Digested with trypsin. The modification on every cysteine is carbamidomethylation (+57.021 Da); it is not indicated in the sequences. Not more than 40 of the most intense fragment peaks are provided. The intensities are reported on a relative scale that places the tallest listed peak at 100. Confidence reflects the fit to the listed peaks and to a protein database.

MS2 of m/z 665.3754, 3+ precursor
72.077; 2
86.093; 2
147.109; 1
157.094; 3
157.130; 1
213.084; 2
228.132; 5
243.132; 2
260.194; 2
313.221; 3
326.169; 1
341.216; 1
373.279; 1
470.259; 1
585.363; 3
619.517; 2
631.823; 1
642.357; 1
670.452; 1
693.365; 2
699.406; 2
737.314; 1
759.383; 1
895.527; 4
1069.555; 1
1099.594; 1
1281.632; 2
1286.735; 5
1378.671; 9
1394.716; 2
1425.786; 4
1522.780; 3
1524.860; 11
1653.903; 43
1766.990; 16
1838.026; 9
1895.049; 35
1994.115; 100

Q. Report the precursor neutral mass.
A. 1993.104 Da = 3 × (m/z − 1.00728).

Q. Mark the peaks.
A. [(260.194, "y2"), (373.279, "y3"), (585.363, "y5"), (699.406, "y6"), (895.527, "y8"), (1425.786, "y12"), (1524.860, "y13"), (1653.903, "y14"), (1766.990, "y15"), (1838.026, "y16"), (1895.049, "y17"), (228.132, "b3"), (341.216, "b4"), (470.259, "b5"), (1099.594, "b10"), (1994.115, "prec"), (326.169, "internal PDI")]

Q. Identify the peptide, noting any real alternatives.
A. VGAIEVNRPYPVNPDILK - very high, 99%

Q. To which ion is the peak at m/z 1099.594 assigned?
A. m/z 1099.594 represents b10, namely the first 10 residues (VGAIEVNRPY), charge 1+.

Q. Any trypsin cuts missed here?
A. Missed cleavages: none.

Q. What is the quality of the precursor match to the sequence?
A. Referenced to the computed m/z of 665.3738, the error is +2.4 ppm.